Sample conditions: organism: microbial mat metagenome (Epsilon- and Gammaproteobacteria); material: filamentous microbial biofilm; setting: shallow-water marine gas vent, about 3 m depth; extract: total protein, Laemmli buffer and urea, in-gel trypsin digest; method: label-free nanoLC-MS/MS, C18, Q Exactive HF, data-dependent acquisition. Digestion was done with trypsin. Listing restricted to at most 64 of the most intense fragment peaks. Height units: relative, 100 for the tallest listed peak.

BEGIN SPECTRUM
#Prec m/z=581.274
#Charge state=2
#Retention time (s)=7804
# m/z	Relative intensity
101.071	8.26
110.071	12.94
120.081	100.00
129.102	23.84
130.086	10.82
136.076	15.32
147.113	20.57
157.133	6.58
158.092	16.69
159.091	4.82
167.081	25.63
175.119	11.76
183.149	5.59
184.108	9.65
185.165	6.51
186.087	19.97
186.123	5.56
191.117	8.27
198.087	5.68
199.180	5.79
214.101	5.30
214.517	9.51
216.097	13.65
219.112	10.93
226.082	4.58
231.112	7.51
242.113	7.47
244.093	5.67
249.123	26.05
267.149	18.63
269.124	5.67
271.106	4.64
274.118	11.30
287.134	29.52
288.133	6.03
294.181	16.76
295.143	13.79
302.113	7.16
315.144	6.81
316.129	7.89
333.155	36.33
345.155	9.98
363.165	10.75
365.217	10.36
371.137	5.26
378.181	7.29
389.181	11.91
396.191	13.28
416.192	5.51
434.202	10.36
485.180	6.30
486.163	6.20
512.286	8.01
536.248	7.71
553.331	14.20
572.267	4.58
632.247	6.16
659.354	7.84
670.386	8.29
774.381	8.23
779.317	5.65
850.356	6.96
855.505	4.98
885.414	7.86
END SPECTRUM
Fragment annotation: 147.113 y(1), 294.181 y(2), 365.217 y(3), 512.286 y(4), 659.354 y(5), 774.381 y(6), 129.102 y(1)-H2O, 130.086 y(1)-NH3, 885.414 y(7)-NH3, 371.137 b(3)-NH3, 485.180 b(4)-H2O, 486.163 b(4)-NH3, 632.247 b(5)-H2O, 779.317 b(6)-H2O, 850.356 b(7)-H2O, 101.071 a(1), 572.267 parent-H2O(2+), 120.081 imm(F)
Potential peptides:
* QMQDFFAFK (confidence 99%)
Mods: none
Formula: C55H76N12O14S
Explained intensity: 34%
Cleavages seen: 6 of 8
Order not fixed by the main ion series: Q1-Q3